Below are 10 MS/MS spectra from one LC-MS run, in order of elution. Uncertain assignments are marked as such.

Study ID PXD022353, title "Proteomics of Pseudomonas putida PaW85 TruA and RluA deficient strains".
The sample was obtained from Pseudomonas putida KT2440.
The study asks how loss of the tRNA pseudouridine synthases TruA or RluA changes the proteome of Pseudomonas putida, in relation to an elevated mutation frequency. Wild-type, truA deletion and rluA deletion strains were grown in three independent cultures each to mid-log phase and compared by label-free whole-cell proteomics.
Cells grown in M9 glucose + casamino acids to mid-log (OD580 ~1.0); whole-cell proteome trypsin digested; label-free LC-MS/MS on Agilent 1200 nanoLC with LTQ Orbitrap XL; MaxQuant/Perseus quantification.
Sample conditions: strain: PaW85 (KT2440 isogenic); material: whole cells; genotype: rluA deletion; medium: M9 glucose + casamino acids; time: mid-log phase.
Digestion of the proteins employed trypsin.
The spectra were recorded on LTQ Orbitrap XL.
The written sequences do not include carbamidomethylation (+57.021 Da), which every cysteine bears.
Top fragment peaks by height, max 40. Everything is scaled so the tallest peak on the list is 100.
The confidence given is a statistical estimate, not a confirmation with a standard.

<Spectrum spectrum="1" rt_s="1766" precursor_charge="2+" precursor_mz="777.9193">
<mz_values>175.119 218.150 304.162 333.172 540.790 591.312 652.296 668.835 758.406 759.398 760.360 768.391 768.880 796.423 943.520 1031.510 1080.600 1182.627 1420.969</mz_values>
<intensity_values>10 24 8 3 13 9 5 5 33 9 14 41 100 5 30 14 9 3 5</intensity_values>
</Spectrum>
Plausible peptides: {"TGTITHGKPVQTDAK at M+1": "highly likely, 90%"}
Neutral mass: 1553.824 Da (M+1 peak)
Fragment annotation: y2 at 218.15 | y3 at 333.17 | y10^2 at 540.79 | y11^2 at 591.31 | b13^2 at 668.84 | y7 at 758.41 | b8 at 796.42 | y9 at 943.52 | y10 at 1080.60

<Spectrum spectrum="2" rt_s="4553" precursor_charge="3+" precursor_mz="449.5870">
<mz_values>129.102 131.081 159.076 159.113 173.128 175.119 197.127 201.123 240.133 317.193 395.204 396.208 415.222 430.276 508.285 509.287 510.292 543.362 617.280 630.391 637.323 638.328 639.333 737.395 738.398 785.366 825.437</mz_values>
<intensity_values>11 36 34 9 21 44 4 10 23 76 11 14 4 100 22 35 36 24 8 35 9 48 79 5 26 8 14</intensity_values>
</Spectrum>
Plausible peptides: {"SAEKGGSVSLLAAR at M+1": "almost certain, 99%"}
Neutral mass: 1345.739 Da (M+1 peak)
Fragment annotation: a2 at 131.08 | b2 at 159.08 | internal-SL-CO at 173.13 | y1 at 175.12 | internal-SL at 201.12 | y3 at 317.19 | y4 at 430.28 | y5 at 543.36 | y6 at 630.39

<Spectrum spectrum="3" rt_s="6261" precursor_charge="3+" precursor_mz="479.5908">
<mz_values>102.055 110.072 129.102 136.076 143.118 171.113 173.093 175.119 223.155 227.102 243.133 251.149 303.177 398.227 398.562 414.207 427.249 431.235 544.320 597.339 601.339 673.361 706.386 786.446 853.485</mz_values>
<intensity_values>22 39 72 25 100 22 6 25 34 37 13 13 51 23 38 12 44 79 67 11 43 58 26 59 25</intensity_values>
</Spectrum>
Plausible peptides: {"VKLSDYEGLQAGR at M+1": "almost certain, 98%"}
Neutral mass: 1435.751 Da (M+1 peak)
Fragment annotation: immonium E at 102.06 | immonium Y at 136.08 | y1 at 175.12 | y3 at 303.18 | y4-NH3 at 414.21 | y4 at 431.24 | y5 at 544.32 | y6 at 601.34

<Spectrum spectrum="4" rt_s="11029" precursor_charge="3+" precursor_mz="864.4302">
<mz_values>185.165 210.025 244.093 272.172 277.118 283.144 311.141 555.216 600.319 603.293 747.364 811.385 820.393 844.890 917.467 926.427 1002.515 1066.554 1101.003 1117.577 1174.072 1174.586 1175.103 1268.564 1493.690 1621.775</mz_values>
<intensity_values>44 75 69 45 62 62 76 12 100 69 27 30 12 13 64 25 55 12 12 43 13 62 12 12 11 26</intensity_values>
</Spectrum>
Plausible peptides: {"DQNTQAVLVGAPKLEDYLDEESR at M+1": "more likely than not, 70%", "DQN[+0.9840]TQAVLVGAPKLEDYLDEESR": "less likely, 15%"}
Deamidation and a 13C precursor both add about 1 Da.
Neutral mass: 2590.269 Da (M+1 peak)
Fragment annotation (best match): b2 at 244.09 | y12^2 at 747.36 | y14^2 at 811.39 | y16^2 at 917.47 | y18^2 at 1002.52 | y19^2 at 1066.55 | y21^2 at 1174.07 | y10 at 1268.56 | y12 at 1493.69 | y14 at 1621.78

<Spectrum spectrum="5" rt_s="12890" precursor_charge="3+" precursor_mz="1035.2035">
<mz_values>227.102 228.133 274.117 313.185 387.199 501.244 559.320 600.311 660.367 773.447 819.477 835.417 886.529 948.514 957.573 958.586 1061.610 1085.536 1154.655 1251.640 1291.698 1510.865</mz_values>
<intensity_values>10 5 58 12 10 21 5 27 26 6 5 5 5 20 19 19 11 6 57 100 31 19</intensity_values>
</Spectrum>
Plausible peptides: {"SWLNVPHVTQFDSADITELEAFRVAQK at M+2": "highly likely, 90%"}
Neutral mass: 3102.589 Da (M+2 peak)
Fragment annotation: internal-LN at 228.13 | b2 at 274.12 | b3 at 387.20 | b4 at 501.24 | b5 at 600.31 | y7 at 819.48 | y8 at 948.51 | y9 at 1061.61 | y22^2 at 1251.64 | y11 at 1291.70

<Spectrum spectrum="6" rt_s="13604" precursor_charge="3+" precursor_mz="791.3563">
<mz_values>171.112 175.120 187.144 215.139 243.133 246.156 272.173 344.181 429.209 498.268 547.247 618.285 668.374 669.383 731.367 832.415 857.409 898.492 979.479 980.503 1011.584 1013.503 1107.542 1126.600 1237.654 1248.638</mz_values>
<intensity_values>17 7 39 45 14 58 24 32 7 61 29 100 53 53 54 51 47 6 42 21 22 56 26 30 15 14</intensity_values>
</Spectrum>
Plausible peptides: {"ADENMEAVFEQGAFTIAADDAR at M+1": "highly likely, 90%"}
Neutral mass: 2371.047 Da (M+1 peak)
Fragment annotation: y1 at 175.12 | y2 at 246.16 | y5 at 547.25 | y6 at 618.29 | y7 at 731.37 | y8 at 832.42 | y9 at 979.48 | y11 at 1107.54

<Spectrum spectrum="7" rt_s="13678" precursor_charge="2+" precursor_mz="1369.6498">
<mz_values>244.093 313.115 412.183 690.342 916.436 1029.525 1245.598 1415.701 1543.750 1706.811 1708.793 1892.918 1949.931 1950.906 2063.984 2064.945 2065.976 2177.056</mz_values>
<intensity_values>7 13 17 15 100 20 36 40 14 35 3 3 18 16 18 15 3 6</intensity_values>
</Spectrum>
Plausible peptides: {"NESVMLNGWYQGLSELPEGTELDR at M+1": "almost certain, 98%"}
Neutral mass: 2737.285 Da (M+1 peak)
Fragment annotation: b2 at 244.09 | b3-H2O at 313.12 | b4-H2O at 412.18 | y6 at 690.34 | y8 at 916.44 | y9 at 1029.53 | y11 at 1245.60 | y13 at 1415.70 | y14 at 1543.75 | y15 at 1706.81 | y16 at 1892.92 | y17 at 1949.93 | y18 at 2063.98 | y19 at 2177.06

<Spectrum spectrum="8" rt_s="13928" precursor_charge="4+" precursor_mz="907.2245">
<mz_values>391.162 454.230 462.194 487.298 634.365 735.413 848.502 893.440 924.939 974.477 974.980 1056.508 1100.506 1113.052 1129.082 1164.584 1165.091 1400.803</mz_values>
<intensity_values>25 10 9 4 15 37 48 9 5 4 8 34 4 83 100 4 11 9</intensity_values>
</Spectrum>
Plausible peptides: {"GLAEGNLEYKHRTEQDAQALPLNEVLTFLQAR at M+1": "highly likely, 90%"}
Neutral mass: 3624.869 Da (M+1 peak)
Fragment annotation: internal-PLNE at 454.23 | y4 at 487.30 | y5 at 634.37 | y6 at 735.41 | y7 at 848.50 | b24^3 at 893.44 | b19^2 at 1056.51 | b20^2 at 1113.05 | y20^2 at 1129.08 | y12 at 1400.80

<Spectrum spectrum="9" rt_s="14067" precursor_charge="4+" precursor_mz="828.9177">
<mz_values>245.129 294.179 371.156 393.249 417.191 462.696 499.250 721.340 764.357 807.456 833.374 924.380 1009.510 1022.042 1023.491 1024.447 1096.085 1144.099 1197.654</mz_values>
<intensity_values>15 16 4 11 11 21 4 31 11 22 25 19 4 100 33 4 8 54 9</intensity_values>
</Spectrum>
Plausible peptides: {"TAGKDYQCVPFPGTDKSFLYNIDSLVVFK at M+3": "highly likely, 90%"}
Neutral mass: 3311.642 Da (M+3 peak)
Fragment annotation: internal-PF at 245.13 | y2 at 294.18 | internal-PGTD at 371.16 | y3 at 393.25 | b8^2 at 462.70 | internal-PGTDK at 499.25 | b7 at 764.36 | y7 at 807.46 | b8 at 924.38 | y18^2 at 1022.04 | y20^2 at 1144.10 | y10 at 1197.65

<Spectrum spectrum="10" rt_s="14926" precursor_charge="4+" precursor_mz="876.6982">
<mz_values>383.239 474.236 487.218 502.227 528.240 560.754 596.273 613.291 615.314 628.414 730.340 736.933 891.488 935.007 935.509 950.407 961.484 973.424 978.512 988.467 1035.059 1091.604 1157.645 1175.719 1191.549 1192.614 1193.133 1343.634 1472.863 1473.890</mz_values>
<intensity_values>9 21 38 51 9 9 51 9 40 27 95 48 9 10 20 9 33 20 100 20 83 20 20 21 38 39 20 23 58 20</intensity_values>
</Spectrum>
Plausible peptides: {"PNTQSPYNAFAMLLSSN[+0.9840]GHPVTPAELHGLLIGR": "highly likely, 85%"}
Precursor error: -0.9 ppm
Neutral mass: 3502.764 Da
Fragment annotation: y7^2 at 383.24 | b5 at 528.24 | y6 at 628.41 | y14^2 at 736.93 | y17^2 at 891.49 | y18^2 at 935.01 | y18^2 M+1 at 935.51 | b9 at 973.42 | y19^2 at 978.51 | y20^2 at 1035.06 | y21^2 at 1091.60 | b11 at 1191.55 | y14 at 1472.86